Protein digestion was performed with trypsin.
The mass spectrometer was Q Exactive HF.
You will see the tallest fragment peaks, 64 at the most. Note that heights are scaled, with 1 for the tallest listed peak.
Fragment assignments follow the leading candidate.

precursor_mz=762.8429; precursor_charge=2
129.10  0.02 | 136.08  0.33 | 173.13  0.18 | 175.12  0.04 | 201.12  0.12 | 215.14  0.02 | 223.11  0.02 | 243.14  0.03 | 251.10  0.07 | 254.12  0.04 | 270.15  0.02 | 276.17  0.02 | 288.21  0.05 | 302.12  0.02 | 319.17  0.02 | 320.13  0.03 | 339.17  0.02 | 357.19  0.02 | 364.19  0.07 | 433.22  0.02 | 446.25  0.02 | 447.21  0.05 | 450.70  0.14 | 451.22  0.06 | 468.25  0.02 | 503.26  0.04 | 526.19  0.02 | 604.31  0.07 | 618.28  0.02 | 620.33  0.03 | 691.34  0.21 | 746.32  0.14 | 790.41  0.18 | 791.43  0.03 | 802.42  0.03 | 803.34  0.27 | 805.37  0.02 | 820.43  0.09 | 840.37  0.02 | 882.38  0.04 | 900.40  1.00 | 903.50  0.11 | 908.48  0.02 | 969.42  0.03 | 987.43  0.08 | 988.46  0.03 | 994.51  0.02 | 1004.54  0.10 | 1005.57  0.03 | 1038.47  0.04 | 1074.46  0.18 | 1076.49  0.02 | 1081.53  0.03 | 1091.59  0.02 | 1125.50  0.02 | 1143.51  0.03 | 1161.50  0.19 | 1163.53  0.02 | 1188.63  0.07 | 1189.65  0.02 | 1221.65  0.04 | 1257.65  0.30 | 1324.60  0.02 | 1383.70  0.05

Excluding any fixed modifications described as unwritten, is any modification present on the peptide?
Affirmative: phosphorylation on Y11.

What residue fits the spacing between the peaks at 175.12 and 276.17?
The two peaks differ by 101.05; this matches threonine (T), residue mass 101.05.

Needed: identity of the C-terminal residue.
Arginine [R].

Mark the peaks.
175.12 y1 +R | 276.17 y2 +T | 746.32 y6 | 803.34 y7 +G | 900.40 y8 +P | 450.70 y8^2 | 987.43 y9 +S | 1074.46 y10 +S | 1161.50 y11 +S | 201.12 b2 +SL | 364.19 b3 +Y | 451.22 b4 +S | 882.38 y8-H2O | 969.42 y9-H2O | 173.13 a2 | 251.10 internal YS | 136.08 immonium Y

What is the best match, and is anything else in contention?
1. SLYSSSPGGAY[Phospho]VTR (confident)

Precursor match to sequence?
A theoretical m/z of 762.8401 puts the error at +3.6 ppm.

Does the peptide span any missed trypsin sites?
None.

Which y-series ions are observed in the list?
y1, y2, y6, y7, y8, y9, y10 and y11.